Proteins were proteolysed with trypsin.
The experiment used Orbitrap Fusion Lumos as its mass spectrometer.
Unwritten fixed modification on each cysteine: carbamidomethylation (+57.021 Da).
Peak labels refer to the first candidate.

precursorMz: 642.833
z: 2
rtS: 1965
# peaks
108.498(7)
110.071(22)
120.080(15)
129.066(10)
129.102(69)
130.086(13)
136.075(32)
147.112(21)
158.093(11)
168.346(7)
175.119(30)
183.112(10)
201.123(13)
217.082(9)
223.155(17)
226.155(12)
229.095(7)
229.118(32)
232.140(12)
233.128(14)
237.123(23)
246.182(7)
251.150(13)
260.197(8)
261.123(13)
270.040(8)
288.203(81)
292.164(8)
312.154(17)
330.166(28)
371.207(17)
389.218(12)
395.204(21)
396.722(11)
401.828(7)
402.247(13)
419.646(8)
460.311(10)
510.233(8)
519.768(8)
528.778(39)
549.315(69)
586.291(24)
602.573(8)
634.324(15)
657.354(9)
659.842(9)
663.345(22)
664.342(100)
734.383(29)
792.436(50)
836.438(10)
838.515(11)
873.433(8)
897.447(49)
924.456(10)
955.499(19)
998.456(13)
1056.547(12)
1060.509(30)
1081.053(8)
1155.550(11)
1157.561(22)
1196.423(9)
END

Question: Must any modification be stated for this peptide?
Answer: No, there is none to report.

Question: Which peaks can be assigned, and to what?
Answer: y1 = 175.12, y2 = 288.20, y4 = 402.25, y5 = 549.32, y6 = 664.34, y7 = 792.44, y7(2+) = 396.72, y8 = 955.50, y9 = 1056.55, y9(2+) = 528.78, y10(2+) = 586.29, b2 = 229.12, b3 = 330.17, y1-17 = 158.09, y9-18(2+) = 519.77, b3-18 = 312.15, a2 = 201.12, p-17(2+) = 634.32, int(DT) = 217.08, int(YK) = 292.16, immonium F = 120.08, immonium Y = 136.08

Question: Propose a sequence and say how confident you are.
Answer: {"LDTYKDFGGIR": "99%"}

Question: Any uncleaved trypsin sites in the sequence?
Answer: missed=1; after K5.

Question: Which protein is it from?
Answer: Xaa-Pro aminopeptidase (PIOMA14_I_0213, A0A0S3UGU5), residues 426 to 436 (shared; other genes: 11).

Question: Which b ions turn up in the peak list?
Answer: b2 and b3.

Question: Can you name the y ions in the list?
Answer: y1, y2, y4, y5, y6, y7, y8, y9 and y10.